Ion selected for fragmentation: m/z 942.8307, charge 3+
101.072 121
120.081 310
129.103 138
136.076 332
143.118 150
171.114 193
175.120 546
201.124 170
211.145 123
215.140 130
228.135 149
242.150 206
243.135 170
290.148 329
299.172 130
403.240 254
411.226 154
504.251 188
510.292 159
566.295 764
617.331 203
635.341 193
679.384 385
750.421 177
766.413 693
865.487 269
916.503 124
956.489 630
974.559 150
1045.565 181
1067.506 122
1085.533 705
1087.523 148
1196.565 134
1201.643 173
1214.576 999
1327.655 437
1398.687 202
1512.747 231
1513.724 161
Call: LGLSYTPLAEVGLNALEEW(+3.99)SIYIDR [highly likely, 90%]
Mods: oxidation to kynurenine on W19
Matched intensity: 81%
Protein: DNA-dependent protein kinase catalytic subunit (PRKDC, P78527)
Organism: Homo sapiens
Precursor neutral mass: 2825.470 Da
Residues whose order the peaks leave open: L1-G2, L3-T6, P7-A9, V11-G12, Y22-I23
Fragment matches: {"y1": 175.120, "y2": 290.148, "y4": 566.295, "y5": 679.384, "y6": 766.413, "y7": 956.489, "y8": 1085.533, "y9": 1214.576, "y10": 1327.655, "y11": 1398.687, "y12": 1512.747, "b2": 171.114, "b6": 635.341, "b9": 916.503, "b10": 1045.565, "b12": 1201.643, "y8-H2O": 1067.506, "y9-H2O": 1196.565, "b6-H2O": 617.331, "a2": 143.118, "internal LS": 201.124, "internal PL": 211.145, "internal LE-CO": 215.140, "internal LN": 228.135, "internal LE": 243.135, "internal LNA": 299.172, "internal PLAE": 411.226, "internal PLAEV": 510.292, "Imm-Y": 136.076}

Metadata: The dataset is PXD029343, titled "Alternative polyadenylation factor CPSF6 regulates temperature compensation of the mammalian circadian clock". The sample under study is from Homo sapiens. Sample conditions: strain: U-2 OS; material: cells. The digest was prepared with trypsin. Peptides were fragmented with HCD and the spectra were recorded on Q Exactive HF.